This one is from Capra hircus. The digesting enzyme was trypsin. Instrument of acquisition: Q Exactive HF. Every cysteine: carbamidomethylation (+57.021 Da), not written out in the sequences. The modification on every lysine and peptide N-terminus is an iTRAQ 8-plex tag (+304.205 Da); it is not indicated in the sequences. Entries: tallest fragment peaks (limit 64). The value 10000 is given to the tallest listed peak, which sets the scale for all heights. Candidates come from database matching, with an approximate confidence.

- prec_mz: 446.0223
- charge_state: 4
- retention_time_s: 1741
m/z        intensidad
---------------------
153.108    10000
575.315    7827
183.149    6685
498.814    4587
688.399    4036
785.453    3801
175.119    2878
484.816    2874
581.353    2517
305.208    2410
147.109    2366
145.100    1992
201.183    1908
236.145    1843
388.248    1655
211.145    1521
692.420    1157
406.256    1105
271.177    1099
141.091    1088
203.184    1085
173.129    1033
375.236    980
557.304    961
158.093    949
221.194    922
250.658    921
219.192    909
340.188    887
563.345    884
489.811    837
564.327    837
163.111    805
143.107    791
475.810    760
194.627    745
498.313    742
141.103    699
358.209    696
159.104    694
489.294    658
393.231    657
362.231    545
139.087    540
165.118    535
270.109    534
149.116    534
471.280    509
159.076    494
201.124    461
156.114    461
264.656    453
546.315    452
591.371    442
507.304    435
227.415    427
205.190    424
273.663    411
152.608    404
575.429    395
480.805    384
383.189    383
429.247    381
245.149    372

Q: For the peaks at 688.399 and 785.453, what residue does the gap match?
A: The gap equals 97.054 and corresponds to proline (P), which has a residue mass of 97.053.

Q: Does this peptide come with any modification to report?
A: No, none.

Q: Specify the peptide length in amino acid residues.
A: 11 residues in total.

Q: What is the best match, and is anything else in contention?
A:
- TTGKPIEASIR (99%)

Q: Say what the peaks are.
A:
175.119	y1
375.236	y3
575.315	y5
688.399	y6
785.453	y7
393.231	y7^2+
406.256	b1
507.304	b2
564.327	b3
498.814	b4^2+
158.093	y1-NH3
271.177	y2-NH3
358.209	y3-NH3
429.247	y4-NH3
557.304	y5-H2O
489.294	b2-H2O
546.315	b3-H2O
489.811	b4-H2O^2+
340.188	internal PIE